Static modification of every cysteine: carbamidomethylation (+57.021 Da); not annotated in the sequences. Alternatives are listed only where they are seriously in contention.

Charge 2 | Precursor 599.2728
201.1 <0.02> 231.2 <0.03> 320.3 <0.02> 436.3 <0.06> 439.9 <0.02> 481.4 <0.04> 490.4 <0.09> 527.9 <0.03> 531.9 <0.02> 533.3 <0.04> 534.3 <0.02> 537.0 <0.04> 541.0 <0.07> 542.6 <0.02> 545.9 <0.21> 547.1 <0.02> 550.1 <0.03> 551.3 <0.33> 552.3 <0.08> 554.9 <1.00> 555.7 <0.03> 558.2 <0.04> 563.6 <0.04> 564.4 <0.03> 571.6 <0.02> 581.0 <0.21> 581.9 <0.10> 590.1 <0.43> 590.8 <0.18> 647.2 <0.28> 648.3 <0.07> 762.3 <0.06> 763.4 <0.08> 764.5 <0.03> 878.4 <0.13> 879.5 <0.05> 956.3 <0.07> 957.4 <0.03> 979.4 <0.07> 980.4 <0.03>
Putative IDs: {"LKGHDPDDTEA": "very strong, 99%"}
Mods: none | Formula: C49H76N14O21 | Calculated monoisotopic mass: 1196.5309 Da | Share of listed intensity explained: 75% | Observed mass: 1196.531 Da | Order not shown by the fragments: L1-K2, G3-H4
Peak identities:
mz,ion
320.3,y3
550.1,y5
647.2,y6
762.3,y7
956.3,y9
436.3,b4
551.3,b5
763.4,b7
878.4,b8
979.4,b9
490.4,b9²⁺
554.9,b10²⁺
201.1,y2-H2O
533.3,b5-H2O
545.9,b10-H2O²⁺
590.1,prec-H2O²⁺
552.3,b5 isotope
764.5,b7 isotope
879.5,b8 isotope
957.4,y9 isotope
980.4,b9 isotope

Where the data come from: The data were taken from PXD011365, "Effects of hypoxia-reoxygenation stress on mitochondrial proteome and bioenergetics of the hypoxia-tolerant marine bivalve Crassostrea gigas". Source species: Magallana gigas. Sample details: material: gill mitochondria; extract: phosphoprotein-enriched mitochondrial proteins. The protease here was trypsin. Low-resolution MS/MS; allow 0.5 m/z on fragment masses.